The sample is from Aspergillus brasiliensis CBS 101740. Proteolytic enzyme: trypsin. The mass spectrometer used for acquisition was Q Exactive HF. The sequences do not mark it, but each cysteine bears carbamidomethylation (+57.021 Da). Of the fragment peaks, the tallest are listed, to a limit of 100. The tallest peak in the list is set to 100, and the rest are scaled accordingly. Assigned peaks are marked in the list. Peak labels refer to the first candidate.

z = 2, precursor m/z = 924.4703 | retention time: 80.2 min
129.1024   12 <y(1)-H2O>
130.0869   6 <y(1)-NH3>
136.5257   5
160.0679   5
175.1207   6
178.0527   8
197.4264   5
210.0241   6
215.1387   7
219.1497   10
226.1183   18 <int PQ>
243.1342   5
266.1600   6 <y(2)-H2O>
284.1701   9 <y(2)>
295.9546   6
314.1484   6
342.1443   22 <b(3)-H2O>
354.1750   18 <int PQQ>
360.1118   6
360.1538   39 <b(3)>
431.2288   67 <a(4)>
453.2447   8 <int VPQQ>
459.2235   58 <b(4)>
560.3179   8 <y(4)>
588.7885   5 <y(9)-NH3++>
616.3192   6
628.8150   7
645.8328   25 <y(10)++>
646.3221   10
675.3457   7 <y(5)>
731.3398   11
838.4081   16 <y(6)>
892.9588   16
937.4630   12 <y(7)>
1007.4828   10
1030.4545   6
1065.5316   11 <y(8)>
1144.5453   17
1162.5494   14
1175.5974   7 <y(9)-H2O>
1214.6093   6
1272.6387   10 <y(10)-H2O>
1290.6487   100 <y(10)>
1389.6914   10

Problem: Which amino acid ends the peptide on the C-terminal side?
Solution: Lysine, written K.

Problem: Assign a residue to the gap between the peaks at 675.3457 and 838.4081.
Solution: The gap is 163.0624, which matches tyrosine (Y), residue mass 163.0633.

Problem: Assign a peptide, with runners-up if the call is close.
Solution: [-17.0265]-QTFVVPQQVYDLYHK, probability 0.99

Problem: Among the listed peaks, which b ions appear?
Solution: b3 and b4.

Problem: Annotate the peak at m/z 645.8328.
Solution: At m/z 645.8328 the ion is y(10)++, which denotes the last 10 residues (PQQVYDLYHK), charge 2+.

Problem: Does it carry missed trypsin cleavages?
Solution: None were missed.